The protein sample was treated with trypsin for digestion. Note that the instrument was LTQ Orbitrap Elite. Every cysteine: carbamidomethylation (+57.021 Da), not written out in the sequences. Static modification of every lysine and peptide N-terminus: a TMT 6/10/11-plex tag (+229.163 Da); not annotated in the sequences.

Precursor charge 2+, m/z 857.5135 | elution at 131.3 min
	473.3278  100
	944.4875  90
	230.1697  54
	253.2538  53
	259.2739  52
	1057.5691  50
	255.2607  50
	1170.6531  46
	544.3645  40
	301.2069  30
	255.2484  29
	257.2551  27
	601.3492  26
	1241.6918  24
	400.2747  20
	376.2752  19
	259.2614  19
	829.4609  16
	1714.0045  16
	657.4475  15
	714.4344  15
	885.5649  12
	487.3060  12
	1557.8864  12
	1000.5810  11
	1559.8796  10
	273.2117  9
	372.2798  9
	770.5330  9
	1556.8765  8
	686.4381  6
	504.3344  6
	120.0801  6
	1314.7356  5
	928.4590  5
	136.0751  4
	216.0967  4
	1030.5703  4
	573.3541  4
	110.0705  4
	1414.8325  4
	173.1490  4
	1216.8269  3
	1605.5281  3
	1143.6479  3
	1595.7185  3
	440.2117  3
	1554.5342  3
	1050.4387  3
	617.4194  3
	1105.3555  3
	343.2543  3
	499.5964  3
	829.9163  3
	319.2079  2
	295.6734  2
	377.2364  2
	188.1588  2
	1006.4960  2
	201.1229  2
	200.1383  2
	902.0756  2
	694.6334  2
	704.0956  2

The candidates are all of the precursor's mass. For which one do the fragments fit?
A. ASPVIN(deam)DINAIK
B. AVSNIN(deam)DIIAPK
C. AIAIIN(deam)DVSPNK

Best fit: B
b and y ion matches: 2 for A, 18 for B and 2 for C.

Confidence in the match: almost certain
Ions assigned: 473.3278 y2 | 944.4875 b7 | 230.1697 intact tag | 1057.5691 b8 | 1170.6531 b9 | 544.3645 y3 | 301.2069 b1 | 601.3492 b4 | 1241.6918 b10 | 400.2747 b2 | 376.2752 y1 | 829.4609 b6 | 1714.0045 p | 657.4475 y4 | 714.4344 b5 | 885.5649 y6 | 487.3060 b3 | 1000.5810 y7 | 273.2117 a1 | 372.2798 a2 | 770.5330 y5 | 686.4381 a5 | 1314.7356 y10 | 573.3541 a4